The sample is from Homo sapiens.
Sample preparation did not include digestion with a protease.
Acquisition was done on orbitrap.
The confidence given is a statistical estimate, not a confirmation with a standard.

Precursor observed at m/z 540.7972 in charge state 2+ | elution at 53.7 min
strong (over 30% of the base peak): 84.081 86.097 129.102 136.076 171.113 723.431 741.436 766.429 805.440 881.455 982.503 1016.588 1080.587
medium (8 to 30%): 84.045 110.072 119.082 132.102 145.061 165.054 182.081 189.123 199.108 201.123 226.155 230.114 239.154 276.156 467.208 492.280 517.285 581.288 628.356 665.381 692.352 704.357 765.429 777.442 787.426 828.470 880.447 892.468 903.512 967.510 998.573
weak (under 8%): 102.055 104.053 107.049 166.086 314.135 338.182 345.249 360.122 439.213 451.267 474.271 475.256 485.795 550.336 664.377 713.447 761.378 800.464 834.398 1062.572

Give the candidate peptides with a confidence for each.
RM(ox)YPKLSGL, 0.99

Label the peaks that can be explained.
y1: 132.102
y2: 189.123
y3: 276.156
y7: 777.442
b3: 467.208
b5: 692.352
b6: 805.440
b7: 892.468
b8^2: 475.256
y2-H2O: 171.113
b5-CH4SO: 628.356
b6-CH4SO: 741.436
b6-H2O: 787.426
b7-CH4SO: 828.470
a3: 439.213
precursor: 1080.587
imm K-NH3: 84.081
imm L/I: 86.097
imm M: 104.053
imm Y: 136.076

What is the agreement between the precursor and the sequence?
Against the calculated m/z of 540.7972, the error is +0.1 ppm.

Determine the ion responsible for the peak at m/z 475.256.
For m/z 475.256, the assignment is b8^2: the first 8 residues (RMYPKLSG), charge 2+.

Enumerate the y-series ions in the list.
y1, y2, y3 and y7.

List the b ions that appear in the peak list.
b3, b5, b6, b7 and b8.